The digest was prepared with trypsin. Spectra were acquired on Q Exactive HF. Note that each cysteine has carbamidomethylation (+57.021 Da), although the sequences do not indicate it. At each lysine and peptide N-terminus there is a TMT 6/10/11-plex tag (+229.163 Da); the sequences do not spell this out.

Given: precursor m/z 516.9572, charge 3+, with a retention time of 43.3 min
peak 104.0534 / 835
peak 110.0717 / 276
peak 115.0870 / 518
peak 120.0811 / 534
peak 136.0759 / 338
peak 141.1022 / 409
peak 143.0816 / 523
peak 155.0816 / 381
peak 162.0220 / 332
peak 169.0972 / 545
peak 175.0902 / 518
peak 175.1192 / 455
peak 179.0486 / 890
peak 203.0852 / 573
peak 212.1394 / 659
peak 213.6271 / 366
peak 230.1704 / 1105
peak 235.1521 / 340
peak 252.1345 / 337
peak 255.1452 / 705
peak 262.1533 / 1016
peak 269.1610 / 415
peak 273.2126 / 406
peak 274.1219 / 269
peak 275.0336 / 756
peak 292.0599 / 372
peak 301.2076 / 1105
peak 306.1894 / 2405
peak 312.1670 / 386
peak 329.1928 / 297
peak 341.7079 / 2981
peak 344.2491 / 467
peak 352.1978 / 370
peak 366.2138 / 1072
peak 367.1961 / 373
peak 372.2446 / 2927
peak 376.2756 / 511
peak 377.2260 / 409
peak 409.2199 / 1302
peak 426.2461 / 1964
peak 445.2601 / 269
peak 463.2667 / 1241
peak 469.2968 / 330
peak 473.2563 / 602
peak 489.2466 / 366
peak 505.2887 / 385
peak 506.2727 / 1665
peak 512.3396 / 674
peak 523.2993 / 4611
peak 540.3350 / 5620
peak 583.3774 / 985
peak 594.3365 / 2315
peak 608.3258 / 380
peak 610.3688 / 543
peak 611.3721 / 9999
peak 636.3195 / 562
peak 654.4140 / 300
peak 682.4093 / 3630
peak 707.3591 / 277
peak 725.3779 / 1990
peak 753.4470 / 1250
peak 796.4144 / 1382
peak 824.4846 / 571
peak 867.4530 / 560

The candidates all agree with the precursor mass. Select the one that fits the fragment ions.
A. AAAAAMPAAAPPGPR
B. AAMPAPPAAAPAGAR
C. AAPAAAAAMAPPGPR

Answer: C
b and y ions with a match: 9 for A, 3 for B and 18 for C.

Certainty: 99%
Peak assignments: 104.05 imm. M | 115.09 int AA-CO | 141.10 int AP-CO | 143.08 int AA | 155.08 int PG | 169.10 int AP | 175.09 int AM-CO | 175.12 y1 | 203.09 int AM | 213.63 y4^2 | 230.17 intact tag | 252.13 int PPG | 255.15 y2-NH3 | 262.15 y5^2 | 273.21 a1 | 274.12 int AAM | 301.21 b1 | 312.17 y3-NH3 | 329.19 y3 | 344.25 a2 | 372.24 b2 | 409.22 y4-NH3 | 426.25 y4 | 469.30 b3 | 506.27 y5-NH3 | 512.34 a4 | 523.30 y5 | 540.34 b4 | 583.38 a5 | 594.34 y6 | 611.37 b5 | 654.41 a6 | 682.41 b6 | 725.38 y7 | 753.45 b7 | 796.41 y8 | 824.48 b8 | 867.45 y9